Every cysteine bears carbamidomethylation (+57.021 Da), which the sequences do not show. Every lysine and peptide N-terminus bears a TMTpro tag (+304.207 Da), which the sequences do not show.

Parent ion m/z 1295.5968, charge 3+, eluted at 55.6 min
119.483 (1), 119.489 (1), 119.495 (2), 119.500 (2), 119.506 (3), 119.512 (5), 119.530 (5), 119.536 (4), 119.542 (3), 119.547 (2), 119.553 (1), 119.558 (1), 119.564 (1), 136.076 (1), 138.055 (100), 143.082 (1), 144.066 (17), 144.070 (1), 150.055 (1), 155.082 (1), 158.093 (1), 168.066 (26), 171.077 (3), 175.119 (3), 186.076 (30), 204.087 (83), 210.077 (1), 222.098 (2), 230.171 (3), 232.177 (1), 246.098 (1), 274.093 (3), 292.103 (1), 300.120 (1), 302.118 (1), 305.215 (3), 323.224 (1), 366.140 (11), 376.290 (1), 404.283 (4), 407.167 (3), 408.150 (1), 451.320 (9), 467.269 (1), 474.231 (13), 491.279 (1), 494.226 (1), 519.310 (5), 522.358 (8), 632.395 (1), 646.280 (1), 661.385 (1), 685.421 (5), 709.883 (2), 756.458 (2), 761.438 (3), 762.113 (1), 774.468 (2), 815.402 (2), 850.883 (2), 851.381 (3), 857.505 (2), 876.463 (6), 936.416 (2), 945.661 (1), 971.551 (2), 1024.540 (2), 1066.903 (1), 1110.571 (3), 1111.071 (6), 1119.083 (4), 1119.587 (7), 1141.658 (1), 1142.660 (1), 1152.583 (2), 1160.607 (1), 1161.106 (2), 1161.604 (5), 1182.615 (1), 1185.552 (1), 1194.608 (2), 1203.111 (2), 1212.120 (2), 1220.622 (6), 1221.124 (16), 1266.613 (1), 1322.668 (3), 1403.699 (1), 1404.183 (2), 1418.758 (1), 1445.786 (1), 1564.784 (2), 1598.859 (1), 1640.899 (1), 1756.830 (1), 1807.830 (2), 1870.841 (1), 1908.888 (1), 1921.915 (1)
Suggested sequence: VDLEDFENNTAYAK carrying about 1648 Da of N-glycan of unsettled composition (probable, 90%)
Measured neutral mass: 3883.769 Da
What each peak is: {"y1": 451.320, "y2": 522.358, "y3": 685.421, "y4": 756.458, "y5": 857.505, "y6": 971.551, "b1": 404.283, "b2": 519.310, "b3": 632.395, "b4": 761.438, "b5": 876.463, "b7": 1152.583, "b8": 1266.613, "a1": 376.290, "ox HexNAc fragment": 138.055, "ox HexNAc fragment": 144.066, "ox HexNAc-2H2O": 168.066, "ox HexNAc-H2O": 186.076, "ox HexNAc": 204.087, "ox HexHexNAc": 366.140, "Y0^2": 1119.083, "Y1^2": 1220.622, "imm(Y)": 136.076, "intact tag": 305.215, "Y0^2 iso1": 1119.587, "Y1^2 iso1": 1221.124}

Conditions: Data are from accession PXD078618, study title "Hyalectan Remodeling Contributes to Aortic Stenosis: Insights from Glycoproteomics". The sample was taken from Homo sapiens. Guanidine HCl extracts of valve leaflets; reduction, alkylation, trypsin/LysC digestion, C18 cleanup, TMTpro 16plex labelling, HILIC-Z glycopeptide enrichment into 16 fractions; nanoLC C18 on Orbitrap Ascend with HCD-alt-EThcD. Recorded for this sample: material: aortic valve leaflet; extract: guanidine HCl extract, glycopeptide enriched (HILIC-Z); multiplexed groups: control valve, noncalcified and calcified regions of diseased valve, pooled reference. The protein sample was treated with trypsin for digestion. Spectra from Orbitrap Ascend, fragmentation method HCD.